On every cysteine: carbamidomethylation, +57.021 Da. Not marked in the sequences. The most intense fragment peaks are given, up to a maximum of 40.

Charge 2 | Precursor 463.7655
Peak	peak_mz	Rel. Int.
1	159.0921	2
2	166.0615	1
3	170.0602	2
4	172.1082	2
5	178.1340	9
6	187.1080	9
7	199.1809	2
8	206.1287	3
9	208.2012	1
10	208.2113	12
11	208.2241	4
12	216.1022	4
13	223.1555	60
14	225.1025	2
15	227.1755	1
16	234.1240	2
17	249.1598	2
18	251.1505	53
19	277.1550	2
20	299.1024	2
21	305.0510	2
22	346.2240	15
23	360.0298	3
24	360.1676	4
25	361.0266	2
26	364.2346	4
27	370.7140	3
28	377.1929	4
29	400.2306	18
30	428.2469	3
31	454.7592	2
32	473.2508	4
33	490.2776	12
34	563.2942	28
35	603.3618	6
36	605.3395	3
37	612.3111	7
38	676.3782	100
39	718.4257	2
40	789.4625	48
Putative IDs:
  HLLYGRPA (very high, 99%)
Theoretical neutral mass: 925.5134 Da | Mass error: +3.3 ppm | Intensity explained: 82% | Backbone bonds with an ion: 5 of 7 | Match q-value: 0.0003 | Source protein: Autotaxin (Enpp2, Q9R1E6) | Observed mass: 925.516 Da | Peptide ends: one end was not made by the enzyme | Residues whose order the peaks leave open: G5-R6, P7-A8
Interpreted peaks:
187.11 → y2+
400.23 → y4+
563.29 → y5+
676.38 → y6+
789.46 → y7+
251.15 → b2+
364.23 → b3+
370.71 → b6++
346.22 → b3-H2O+
223.16 → a2+
454.76 → precursor-H2O++
199.18 → internal LL-CO
227.18 → internal LL
249.16 → internal LY-CO
277.16 → internal LY
377.19 → internal YGR
490.28 → internal LYGR

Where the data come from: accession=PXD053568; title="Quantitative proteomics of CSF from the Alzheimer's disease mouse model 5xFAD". The sample under study is from Mus musculus. The sample was digested using trypsin. Spectra were acquired by HCD fragmentation; the instrument was Q Exactive HF.